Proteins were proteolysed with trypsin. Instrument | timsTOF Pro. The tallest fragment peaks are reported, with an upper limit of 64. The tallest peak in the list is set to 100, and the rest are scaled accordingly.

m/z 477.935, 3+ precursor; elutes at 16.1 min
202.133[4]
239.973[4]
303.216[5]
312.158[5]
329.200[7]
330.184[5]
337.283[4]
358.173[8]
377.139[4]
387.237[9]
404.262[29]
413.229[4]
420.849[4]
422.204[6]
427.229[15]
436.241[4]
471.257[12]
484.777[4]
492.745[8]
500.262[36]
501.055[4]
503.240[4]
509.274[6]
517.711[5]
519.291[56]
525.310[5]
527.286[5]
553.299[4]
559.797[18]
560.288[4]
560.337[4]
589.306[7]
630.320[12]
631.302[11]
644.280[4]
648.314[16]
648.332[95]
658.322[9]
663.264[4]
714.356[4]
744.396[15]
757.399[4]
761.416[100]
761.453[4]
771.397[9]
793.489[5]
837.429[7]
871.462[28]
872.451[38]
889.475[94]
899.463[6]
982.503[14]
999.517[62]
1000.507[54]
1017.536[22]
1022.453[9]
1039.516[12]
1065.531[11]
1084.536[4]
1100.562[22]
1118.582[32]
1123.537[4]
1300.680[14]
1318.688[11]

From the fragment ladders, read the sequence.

Given a precursor m/z of 477.935 and a charge of 3+, the neutral mass equals 1430.783 Da.

We read the y series from the C-terminus, starting from water plus a proton (19.018):
y2 303.216: +284.198 = perhaps K + R (order unknown)
y3 404.262: +101.046 = T
y4 519.291: +115.029 = D
y5 648.332: +129.041 = E
y6 761.416: +113.084 = L/I
y7 889.475: +128.059 = Q
y8 1017.536: +128.061 = Q
y9 1118.582: +101.046 = T
y11 1318.688: +200.106 = perhaps L/I + S, or T + V (order unknown)
Delta mass, final y ion to intact peptide (MH+): 113.10 = L/I

Together the steps give L{200.106}TQQLEDT{284.198}, with each open stretch written as its mass. Read L as L or I.

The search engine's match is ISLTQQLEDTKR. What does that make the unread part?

- SL: calculated 200.116, observed 200.106
- KR: calculated 284.196, observed 284.198
Total: 1430.773 Da calculated, 1430.783 Da from the precursor.

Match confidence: 0.99
Interpreted peaks: 303.216 is y2 | 404.262 is y3 | 519.291 is y4 | 648.332 is y5 | 761.416 is y6 | 889.475 is y7 | 1017.536 is y8 | 509.274 is y8²⁺ | 1118.582 is y9 | 559.797 is y9²⁺ | 1318.688 is y11 | 387.237 is y3-NH3 | 630.320 is y5-H2O | 631.302 is y5-NH3 | 744.396 is y6-NH3 | 871.462 is y7-H2O | 872.451 is y7-NH3 | 436.241 is y7-H2O²⁺ | 999.517 is y8-H2O | 1000.507 is y8-NH3 | 500.262 is y8-H2O²⁺ | 1100.562 is y9-H2O | 1300.680 is y11-H2O | 525.310 is b5-H2O | 358.173 is int(TQQ) | 471.257 is int(LTQQ)